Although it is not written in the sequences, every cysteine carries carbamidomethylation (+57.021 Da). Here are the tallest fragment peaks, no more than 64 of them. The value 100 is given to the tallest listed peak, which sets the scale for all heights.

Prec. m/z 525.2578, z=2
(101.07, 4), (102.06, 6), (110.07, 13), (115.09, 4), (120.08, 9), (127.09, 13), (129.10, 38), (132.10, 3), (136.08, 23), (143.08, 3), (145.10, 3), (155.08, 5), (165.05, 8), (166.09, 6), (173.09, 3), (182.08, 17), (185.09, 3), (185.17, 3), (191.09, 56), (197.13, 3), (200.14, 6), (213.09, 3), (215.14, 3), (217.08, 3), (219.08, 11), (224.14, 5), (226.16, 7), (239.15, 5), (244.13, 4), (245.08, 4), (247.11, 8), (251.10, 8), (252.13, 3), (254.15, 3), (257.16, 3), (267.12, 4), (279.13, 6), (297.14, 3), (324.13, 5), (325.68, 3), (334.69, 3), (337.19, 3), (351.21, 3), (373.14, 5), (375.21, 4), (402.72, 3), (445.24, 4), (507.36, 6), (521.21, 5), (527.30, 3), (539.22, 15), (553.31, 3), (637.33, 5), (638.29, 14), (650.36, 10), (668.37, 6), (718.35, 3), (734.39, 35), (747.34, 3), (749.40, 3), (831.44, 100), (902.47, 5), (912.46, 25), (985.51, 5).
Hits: {"M[Oxidation]APPRVAEY": "98%"}
Modifications: oxidation on M1 | Error: -0.1 ppm | Matched intensity: 48% | Bond coverage: 5 of 8 | Species: Caenorhabditis elegans | Residues whose order the peaks leave open: R5-E8
Assignments:
Imm-E 102.06
Imm-Y 136.08
b2-CH4SO 155.08
y1 182.08
a2 191.09
b2 219.08
b3-CH4SO 252.13
internal-PPR 351.21
internal-PRVAE 553.31
y5 637.33
internal-PPRVAE 650.36
y6 734.39
y7 831.44
y8 902.47

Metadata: Origin (species): Caenorhabditis elegans. The sample: strain: syp-4::ha(ie29); gfp::cosa-1(meIs8); genotype: HA-tagged SYP-4, GFP-tagged COSA-1; material: meiotic nuclei from germline; time: young adult (48 hours after L1); medium: peptone-enriched nematode growth medium with E. coli OP50; treatment: bait: anti-HA antibody (SYP-4::HA); extract: anti-HA immunoprecipitation, in-gel digestion. The protease here was chymotrypsin.